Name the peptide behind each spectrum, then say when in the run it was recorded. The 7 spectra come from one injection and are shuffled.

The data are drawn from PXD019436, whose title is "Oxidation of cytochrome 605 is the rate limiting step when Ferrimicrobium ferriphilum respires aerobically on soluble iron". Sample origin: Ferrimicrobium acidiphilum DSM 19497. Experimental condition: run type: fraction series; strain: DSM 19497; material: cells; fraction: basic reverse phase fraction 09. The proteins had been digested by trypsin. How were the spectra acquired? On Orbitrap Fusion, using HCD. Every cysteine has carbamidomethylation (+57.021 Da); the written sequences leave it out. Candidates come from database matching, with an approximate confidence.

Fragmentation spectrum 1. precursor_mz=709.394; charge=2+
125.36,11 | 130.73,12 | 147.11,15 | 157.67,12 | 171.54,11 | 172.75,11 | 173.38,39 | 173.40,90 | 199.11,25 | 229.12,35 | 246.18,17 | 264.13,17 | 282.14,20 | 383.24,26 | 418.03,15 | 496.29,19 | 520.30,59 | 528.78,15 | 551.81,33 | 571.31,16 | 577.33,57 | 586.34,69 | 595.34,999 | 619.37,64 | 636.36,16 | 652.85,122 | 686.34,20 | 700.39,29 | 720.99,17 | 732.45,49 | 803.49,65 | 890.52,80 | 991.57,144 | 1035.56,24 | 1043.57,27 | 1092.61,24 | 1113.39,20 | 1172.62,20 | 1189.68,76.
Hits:
- IN(+0.98)PTTSAIVHHVK	99%
Fragment assignments: y1 (147.11); PT internal (199.11); b2 (229.12); y2 (246.18); y3 (383.24); y9²⁺ (496.29); y4 (520.30); PTTSAI internal (571.31); y11-H2O²⁺ (586.34); y11²⁺ (595.34); y5 (619.37); y12²⁺ (652.85); b7 (686.34); prec-H2O²⁺ (700.39); y6 (732.45); y7 (803.49); y8 (890.52); y9 (991.57); b10 (1035.56); y10 (1092.61); b11 (1172.62); y11 (1189.68)
Retention time: 21.5 min

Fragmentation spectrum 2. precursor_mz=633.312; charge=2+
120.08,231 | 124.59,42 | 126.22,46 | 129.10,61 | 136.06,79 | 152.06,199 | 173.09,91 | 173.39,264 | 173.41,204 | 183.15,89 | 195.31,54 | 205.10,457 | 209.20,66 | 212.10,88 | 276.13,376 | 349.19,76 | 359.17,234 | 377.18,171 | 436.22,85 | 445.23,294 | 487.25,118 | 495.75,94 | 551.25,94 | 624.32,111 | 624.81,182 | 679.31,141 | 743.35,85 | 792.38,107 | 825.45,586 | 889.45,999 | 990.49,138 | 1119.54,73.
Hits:
- FGATPIQN(+0.98)M(+15.99)AAK	90%
- FGATPIQ(+0.98)NM(+15.99)AAK	5%
Fragment assignments (top candidate): imm F (120.08); y1-H2O (129.10); AT internal (173.09); b2 (205.10); b3 (276.13); a4 (349.19); b4-H2O (359.17); b4 (377.18); y4 (436.22); y8²⁺ (445.23); y9²⁺ (495.75); y5 (551.25); y6 (679.31); y8-CH4SO (825.45); y8 (889.45); y9 (990.49)
Retention time: 23.1 min

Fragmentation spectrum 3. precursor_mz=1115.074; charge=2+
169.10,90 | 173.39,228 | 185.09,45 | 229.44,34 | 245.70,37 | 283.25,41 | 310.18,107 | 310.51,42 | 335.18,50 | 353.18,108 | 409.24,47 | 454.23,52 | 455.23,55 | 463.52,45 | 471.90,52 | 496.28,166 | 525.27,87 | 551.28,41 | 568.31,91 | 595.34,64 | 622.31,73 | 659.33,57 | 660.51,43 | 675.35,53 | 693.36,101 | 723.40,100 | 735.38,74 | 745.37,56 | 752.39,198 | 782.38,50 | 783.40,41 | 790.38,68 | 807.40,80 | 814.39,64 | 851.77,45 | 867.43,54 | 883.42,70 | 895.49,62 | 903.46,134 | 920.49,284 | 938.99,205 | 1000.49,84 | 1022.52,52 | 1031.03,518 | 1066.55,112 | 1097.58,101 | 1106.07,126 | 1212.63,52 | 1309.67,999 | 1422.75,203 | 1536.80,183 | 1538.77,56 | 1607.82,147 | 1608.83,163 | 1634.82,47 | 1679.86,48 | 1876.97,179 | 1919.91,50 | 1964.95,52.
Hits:
- PAPSPTAANLPDTTTAGAVSVYK	99%
Fragment assignments: b2 (169.10); PS internal (185.09); y2 (310.18); b4-H2O (335.18); b4 (353.18); y3 (409.24); PSPTA internal (454.23); y4 (496.28); PSPTAA internal (525.27); b6 (551.28); PTAANL internal (568.31); y5 (595.34); b7 (622.31); b8-H2O (675.35); b8 (693.36); y7 (723.40); b9-NH3 (790.38); b9 (807.40); y9 (895.49); b10-NH3 (903.46); b10 (920.49); y19²⁺ (938.99); b11-NH3 (1000.49); y21-NH3²⁺ (1022.52); y21²⁺ (1031.03); y22²⁺ (1066.55); y11 (1097.58); prec-H2O²⁺ (1106.07); y12 (1212.63); y13 (1309.67); y14 (1422.75); y15 (1536.80); y16 (1607.82); y16 isotope (1608.83); b18 (1634.82); y19 (1876.97)
Retention time: 30.4 min

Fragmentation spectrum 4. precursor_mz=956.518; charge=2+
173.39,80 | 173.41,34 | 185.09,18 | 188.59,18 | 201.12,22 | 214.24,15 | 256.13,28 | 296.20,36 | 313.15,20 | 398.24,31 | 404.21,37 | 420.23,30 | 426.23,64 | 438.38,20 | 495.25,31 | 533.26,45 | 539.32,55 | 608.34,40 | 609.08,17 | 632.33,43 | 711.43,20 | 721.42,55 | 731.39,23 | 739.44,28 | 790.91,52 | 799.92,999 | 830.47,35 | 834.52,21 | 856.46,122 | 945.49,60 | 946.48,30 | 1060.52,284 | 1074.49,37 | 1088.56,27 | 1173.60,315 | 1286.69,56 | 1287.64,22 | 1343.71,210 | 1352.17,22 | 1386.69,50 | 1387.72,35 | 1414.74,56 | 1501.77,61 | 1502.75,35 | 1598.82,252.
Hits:
- LSIPSAGILN(+0.98)DVVVEGAQ(+0.98)K	98%
Fragment assignments: PS internal (185.09); b2 (201.12); PSA internal (256.13); b3-H2O (296.20); PSAG internal (313.15); y4 (404.21); PSAGI internal (426.23); y5 (533.26); PSAGIL internal (539.32); b7-H2O (608.34); y6 (632.33); b8-H2O (721.42); y7 (731.39); b8 (739.44); y16-H2O²⁺ (790.91); y16²⁺ (799.92); y8 (830.47); b9-H2O (834.52); y17²⁺ (856.46); y9 (945.49); y10 (1060.52); y11 (1173.60); y12 (1286.69); y13 (1343.71); y14 (1414.74); y15 (1501.77); y16 (1598.82)
Retention time: 38.1 min

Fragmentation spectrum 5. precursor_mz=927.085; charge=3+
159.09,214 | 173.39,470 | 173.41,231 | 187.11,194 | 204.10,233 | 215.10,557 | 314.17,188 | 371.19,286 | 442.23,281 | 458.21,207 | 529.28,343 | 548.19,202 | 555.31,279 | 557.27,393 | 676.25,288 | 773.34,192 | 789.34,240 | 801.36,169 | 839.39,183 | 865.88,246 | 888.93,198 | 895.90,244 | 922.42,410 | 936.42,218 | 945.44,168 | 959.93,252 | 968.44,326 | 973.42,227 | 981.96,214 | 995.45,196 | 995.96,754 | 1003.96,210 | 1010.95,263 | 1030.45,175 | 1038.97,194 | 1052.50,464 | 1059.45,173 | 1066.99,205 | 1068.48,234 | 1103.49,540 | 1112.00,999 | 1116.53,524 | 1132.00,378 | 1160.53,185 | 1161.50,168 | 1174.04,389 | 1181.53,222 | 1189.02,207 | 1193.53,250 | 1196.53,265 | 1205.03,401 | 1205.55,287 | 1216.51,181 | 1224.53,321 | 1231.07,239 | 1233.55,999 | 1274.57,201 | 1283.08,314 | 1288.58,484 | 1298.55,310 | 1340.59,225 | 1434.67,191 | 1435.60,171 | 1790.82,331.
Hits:
- VDVGWSEAPEAHHWELFLQDNDGGA	99%
Fragment assignments: imm W (159.09); a2 (187.11); y3 (204.10); b2 (215.10); b3 (314.17); b4 (371.19); DVGW internal (458.21); a5 (529.28); y6 (548.19); b5 (557.27); y7 (676.25); b7 (773.34); y8 (789.34); b14²⁺ (801.36); b15²⁺ (865.88); b16²⁺ (922.42); y9 (936.42); y17-NH3²⁺ (959.93); y17²⁺ (968.44); y18-NH3²⁺ (995.45); b17²⁺ (995.96); y18²⁺ (1003.96); b18²⁺ (1052.50); y19-H2O²⁺ (1059.45); y19²⁺ (1068.48); y20-NH3²⁺ (1103.49); y20²⁺ (1112.00); b19²⁺ (1116.53); y11-H2O (1160.53); y11-NH3 (1161.50); b20²⁺ (1174.04); y21-NH3²⁺ (1196.53); y21²⁺ (1205.03); y22-H2O²⁺ (1224.53); b21²⁺ (1231.07); y22²⁺ (1233.55); y23-NH3²⁺ (1274.57); y23²⁺ (1283.08); b22²⁺ (1288.58); y24²⁺ (1340.59)
Retention time: 40.1 min

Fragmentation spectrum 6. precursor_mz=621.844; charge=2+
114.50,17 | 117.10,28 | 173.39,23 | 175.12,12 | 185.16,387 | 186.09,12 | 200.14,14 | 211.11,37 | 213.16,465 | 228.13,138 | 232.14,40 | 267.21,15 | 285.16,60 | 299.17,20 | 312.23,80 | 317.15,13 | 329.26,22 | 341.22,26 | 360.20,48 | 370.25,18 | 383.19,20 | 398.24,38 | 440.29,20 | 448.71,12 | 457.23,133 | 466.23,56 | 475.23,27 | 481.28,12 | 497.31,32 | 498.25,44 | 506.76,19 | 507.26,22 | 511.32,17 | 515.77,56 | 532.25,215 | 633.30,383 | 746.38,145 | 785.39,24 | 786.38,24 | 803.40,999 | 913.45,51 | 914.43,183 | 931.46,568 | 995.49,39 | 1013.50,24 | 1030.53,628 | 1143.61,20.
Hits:
- VIVQGLTGN(+0.98)QGR	95%
- VIVQGLTGNQ(+0.98)GR	5%
Fragment assignments (top candidate): y1 (175.12); a2 (185.16); QG internal (186.09); VQ-CO internal (200.14); b2 (213.16); VQ internal (228.13); y2 (232.14); VQG internal (285.16); QGL internal (299.17); b3 (312.23); y6²⁺ (317.15); IVQ internal (341.22); y3 (360.20); IVQG internal (398.24); b4 (440.29); y9-H2O²⁺ (457.23); y9²⁺ (466.23); y4 (475.23); b5 (497.31); y10-H2O²⁺ (506.76); y10-NH3²⁺ (507.26); y10²⁺ (515.77); y5 (532.25); y6 (633.30); y7 (746.38); y8-H2O (785.39); y8-NH3 (786.38); y8 (803.40); y9-H2O (913.45); y9-NH3 (914.43); y9 (931.46); y10-NH3 (1013.50); y10 (1030.53); y11 (1143.61)
Retention time: 24.7 min

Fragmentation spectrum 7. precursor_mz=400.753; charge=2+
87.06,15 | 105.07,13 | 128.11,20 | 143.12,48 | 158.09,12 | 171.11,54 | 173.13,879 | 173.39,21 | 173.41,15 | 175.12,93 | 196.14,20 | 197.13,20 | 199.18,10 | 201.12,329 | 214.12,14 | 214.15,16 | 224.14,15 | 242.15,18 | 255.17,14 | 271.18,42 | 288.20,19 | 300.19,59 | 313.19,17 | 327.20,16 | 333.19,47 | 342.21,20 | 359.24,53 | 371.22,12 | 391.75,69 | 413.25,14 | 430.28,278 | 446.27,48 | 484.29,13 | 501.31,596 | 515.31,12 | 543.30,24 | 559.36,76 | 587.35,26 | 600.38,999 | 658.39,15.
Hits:
- SIVAAALR	99%
Fragment assignments: VA-CO internal (143.12); y1-NH3 (158.09); VA internal (171.11); a2 (173.13); y1 (175.12); b2 (201.12); AAA internal (214.12); VAA internal (242.15); y2-NH3 (271.18); y2 (288.20); b3 (300.19); VAAA internal (313.19); AAAL internal (327.20); y3-NH3 (342.21); y3 (359.24); prec-H2O²⁺ (391.75); y4-NH3 (413.25); y4 (430.28); y5-NH3 (484.29); y5 (501.31); y6 (600.38)
Retention time: 25.1 min